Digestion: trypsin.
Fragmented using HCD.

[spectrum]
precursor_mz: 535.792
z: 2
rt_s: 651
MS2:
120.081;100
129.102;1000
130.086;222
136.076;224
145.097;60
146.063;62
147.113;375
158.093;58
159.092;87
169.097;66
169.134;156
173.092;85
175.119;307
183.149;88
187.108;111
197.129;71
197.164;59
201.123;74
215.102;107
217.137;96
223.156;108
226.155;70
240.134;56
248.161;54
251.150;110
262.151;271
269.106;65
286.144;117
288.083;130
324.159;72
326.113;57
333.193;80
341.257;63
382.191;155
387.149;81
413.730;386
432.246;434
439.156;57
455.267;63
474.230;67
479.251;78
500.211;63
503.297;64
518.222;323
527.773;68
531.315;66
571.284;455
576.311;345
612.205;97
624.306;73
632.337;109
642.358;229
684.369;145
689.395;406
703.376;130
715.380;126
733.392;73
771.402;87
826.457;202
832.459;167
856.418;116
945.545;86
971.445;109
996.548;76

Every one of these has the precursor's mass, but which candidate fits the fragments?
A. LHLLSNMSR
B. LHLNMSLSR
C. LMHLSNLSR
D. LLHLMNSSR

The answer is C, LMHLSNLSR.

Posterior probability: 0.99
Fragment assignments:
  158.09 y1-NH3
  175.12 y1
  217.14 a2
  262.15 y2
  382.19 b3
  413.73 y7^2+
  479.25 y8^2+
  576.31 y5
  689.40 y6
  826.46 y7
Probable co-eluting peptide: VDGDLPPDSR/2 at m/z 535.76, with b2 215.10, b4 387.15, y4 474.23, y5 571.28, y6 684.37, y8 856.42, y9 971.45